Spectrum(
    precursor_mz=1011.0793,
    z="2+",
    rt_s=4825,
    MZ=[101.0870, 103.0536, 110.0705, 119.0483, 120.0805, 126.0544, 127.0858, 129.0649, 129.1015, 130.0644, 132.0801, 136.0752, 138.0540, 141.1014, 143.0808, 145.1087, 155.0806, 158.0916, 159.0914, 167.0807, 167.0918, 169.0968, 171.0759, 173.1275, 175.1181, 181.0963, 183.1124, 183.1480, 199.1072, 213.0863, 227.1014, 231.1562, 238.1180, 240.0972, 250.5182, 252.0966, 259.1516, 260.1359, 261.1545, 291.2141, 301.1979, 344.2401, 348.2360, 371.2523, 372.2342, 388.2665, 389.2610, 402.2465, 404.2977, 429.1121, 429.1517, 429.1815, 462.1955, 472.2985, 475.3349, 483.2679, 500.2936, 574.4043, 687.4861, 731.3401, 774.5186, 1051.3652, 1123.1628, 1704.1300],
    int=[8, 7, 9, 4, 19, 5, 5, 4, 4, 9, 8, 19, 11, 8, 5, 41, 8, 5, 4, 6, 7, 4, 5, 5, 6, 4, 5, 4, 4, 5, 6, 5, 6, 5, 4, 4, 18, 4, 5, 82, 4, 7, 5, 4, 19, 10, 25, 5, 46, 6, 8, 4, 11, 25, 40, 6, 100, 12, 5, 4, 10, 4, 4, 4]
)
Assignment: (+144.10)-NLQPASEYTVSLVAIK(+144.10) (0.99)
Calculated monoisotopic mass: 2020.1448 Da
Precursor error: -0.4 ppm
Bond coverage: 9 of 15
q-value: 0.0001
Protein match: Fibronectin (FN1, P02751)
Location: 1055-1070
Taxon: Homo sapiens
Neutral mass: 2020.144 Da
Fragment matches:
imm. Y	136.0752
internal PA-CO	141.1014
tag ion	145.1087
internal PA	169.0968
a1	231.1562
b1	259.1516
y1	291.2141
a2	344.2401
b2	372.2342
y2	404.2977
a3	472.2985
y3	475.3349
b3-NH3	483.2679
b3	500.2936
y4	574.4043
y5	687.4861
y6	774.5186

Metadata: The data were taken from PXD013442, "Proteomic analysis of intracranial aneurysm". This sample is of Homo sapiens origin. Recorded for this sample: material: brain vessel tissue; groups in itraq mix: control and three intracranial aneurysm subgroups (pooled). The proteins had been digested by trypsin. Acquired on LTQ Orbitrap with HCD.